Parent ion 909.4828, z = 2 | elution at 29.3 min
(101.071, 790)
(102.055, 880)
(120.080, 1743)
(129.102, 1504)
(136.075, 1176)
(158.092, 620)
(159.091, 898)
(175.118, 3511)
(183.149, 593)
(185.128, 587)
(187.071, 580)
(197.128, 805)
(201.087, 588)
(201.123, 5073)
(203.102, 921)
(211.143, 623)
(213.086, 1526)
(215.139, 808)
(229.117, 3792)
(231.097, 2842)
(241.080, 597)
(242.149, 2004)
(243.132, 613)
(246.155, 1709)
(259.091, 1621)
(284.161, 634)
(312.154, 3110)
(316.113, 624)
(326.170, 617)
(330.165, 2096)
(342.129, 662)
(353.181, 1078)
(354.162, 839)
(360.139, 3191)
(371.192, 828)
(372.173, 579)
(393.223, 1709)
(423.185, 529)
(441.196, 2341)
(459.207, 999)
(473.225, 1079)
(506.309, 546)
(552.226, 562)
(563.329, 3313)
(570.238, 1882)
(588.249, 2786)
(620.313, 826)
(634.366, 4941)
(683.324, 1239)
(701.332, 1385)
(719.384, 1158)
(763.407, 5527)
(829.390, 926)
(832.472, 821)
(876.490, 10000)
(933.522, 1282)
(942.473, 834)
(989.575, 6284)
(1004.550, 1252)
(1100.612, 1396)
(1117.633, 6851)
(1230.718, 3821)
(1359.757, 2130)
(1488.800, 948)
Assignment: DLTEELQILEAGLFAR
Chance of being right: 0.99
Theoretical neutral mass: 1816.9571 Da
Bonds covered: 14 of 15
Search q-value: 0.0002
Precursor neutral mass: 1816.951 Da
Peak identities: 101.071 [Imm-Q] | 102.055 [Imm-E] | 120.080 [Imm-F] | 158.092 [y1-NH3] | 175.118 [y1] | 197.128 [int(LT-H2O)] | 201.087 [int(EA)] | 201.123 [a2] | 203.102 [int(TE-CO)] | 213.086 [int(TE-H2O)] | 215.139 [int(LT)] | 229.117 [b2] | 231.097 [int(TE)] | 241.080 [int(EE-H2O)] | 242.149 [int(LQ)] | 243.132 [int(EL)] | 246.155 [y2] | 259.091 [int(EE)] | 312.154 [b3-H2O] | 330.165 [b3] | 342.129 [int(TEE-H2O)] | 353.181 [int(ELQ-H2O)] | 354.162 [int(EEL-H2O)] | 360.139 [int(TEE)] | 371.192 [int(ELQ)] | 372.173 [int(EEL)] | 393.223 [y3] | 441.196 [b4-H2O] | 459.207 [b4] | 473.225 [int(LTEE)] | 506.309 [y4] | 563.329 [y5] | 570.238 [b5-H2O] | 588.249 [b5] | 634.366 [y6] | 683.324 [b6-H2O] | 701.332 [b6] | 763.407 [y7] | 829.390 [b7] | 876.490 [y8] | 942.473 [b8] | 989.575 [y9] | 1100.612 [y10-NH3] | 1117.633 [y10] | 1230.718 [y11] | 1359.757 [y12] | 1488.800 [y13]
Apparently also in the isolation window: AGKPLLIIAEDVEGEALATLVVNTMR, charge 3, m/z 908.50; its peaks: 620.313 [y5] | 719.384 [y6] | 832.472 [y7] | 1004.550 [y9]

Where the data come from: The proteins were cleaved with trypsin. Acquisition: HCD on Q Exactive HF.